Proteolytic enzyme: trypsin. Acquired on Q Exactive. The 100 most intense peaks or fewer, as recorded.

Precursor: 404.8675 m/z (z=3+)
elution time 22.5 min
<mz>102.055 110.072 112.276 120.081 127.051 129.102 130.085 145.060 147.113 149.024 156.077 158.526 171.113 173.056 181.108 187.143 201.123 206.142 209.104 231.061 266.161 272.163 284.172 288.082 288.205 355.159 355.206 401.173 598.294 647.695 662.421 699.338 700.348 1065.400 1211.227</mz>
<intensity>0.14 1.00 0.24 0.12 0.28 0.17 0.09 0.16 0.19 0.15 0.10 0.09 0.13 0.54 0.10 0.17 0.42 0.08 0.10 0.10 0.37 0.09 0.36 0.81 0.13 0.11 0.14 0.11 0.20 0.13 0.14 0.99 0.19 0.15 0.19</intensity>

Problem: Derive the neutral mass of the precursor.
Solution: 1211.581 Da [(m/z − 1.00728) × 3].

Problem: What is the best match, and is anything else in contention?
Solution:
1. IGDDITENAHK	99%

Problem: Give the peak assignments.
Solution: 102.055 is E immonium, 110.072 is H immonium, 129.102 is y1-H2O, 130.085 is y1-NH3, 147.113 is y1, 171.113 is b2, 266.161 is y2-H2O, 284.172 is y2, 288.082 is int. GDD, 355.206 is y3, 401.173 is b4, 598.294 is y5, 699.338 is y6, 700.348 is y6 M+1